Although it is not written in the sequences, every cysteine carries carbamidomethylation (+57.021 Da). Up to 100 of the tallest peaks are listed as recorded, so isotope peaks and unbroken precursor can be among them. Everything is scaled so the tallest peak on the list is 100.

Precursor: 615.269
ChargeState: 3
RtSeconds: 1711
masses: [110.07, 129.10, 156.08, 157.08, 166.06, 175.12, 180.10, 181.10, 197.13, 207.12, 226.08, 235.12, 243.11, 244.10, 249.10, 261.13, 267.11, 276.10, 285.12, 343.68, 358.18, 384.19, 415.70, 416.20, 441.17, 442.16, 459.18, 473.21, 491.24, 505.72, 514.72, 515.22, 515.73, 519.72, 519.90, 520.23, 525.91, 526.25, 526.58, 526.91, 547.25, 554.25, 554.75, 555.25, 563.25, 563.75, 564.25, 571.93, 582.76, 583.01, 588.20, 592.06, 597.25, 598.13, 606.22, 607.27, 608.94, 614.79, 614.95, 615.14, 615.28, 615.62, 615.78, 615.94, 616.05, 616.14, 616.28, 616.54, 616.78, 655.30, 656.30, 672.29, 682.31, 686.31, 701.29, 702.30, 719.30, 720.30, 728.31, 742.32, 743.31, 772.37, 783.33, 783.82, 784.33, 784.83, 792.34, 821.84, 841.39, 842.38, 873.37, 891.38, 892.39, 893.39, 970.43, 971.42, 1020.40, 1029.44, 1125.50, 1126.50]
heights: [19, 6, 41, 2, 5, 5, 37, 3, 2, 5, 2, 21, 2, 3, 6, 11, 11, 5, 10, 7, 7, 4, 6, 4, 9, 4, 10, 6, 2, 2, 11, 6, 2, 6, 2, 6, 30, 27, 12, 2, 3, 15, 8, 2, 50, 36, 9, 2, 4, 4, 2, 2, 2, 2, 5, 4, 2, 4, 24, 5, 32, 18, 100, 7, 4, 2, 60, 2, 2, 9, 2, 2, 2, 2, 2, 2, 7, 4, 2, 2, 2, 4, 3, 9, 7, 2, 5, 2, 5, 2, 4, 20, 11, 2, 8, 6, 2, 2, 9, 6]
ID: IM(+15.99)QNTDPHSQEYVEH (prob. 99%)
PTMs: oxidation on M2 | Chemical formula: C77H114N22O29S | Monoisotopic mass: 1842.7843 Da | Intensity explained: 43% | Measured neutral mass: 1842.785 Da
Fragment assignments: imm H (110.07); y1 (156.08); y1+i (157.08); b2-CH4SO (197.13); internal PH-CO (207.12); internal PH (235.12); internal QN (243.11); b2 (261.13); y2-H2O (267.11); internal M(+15.99)Q (276.10); y2 (285.12); y3 (384.19); internal QNTD (459.18); y8-H2O^2 (505.72); y8^2 (514.72); y8^2+i (515.22); y8^2+2i (515.73); y4 (547.25); y9-H2O^2 (554.25); y9-H2O^2+i (554.75); y9-H2O^2+2i (555.25); y9^2 (563.25); y9^2+i (563.75); y9^2+2i (564.25); b6-CH4SO (655.30); b6-H2O (701.29); b6-H2O+i (702.30); b6 (719.30); b6+i (720.30); y12^2 (728.31); internal PHSQEY (742.32); y13-H2O^2 (783.33); y13-NH3^2 (783.82); y13-NH3^2+i (784.33); y13-NH3^2+2i (784.83); y13^2 (792.34); y7-H2O (873.37); y7 (891.38); y7+i (892.39); y7+2i (893.39); y9 (1125.50); y9+i (1126.50)

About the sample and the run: Organism of origin: Homo sapiens. Note that fragmentation was by HCD.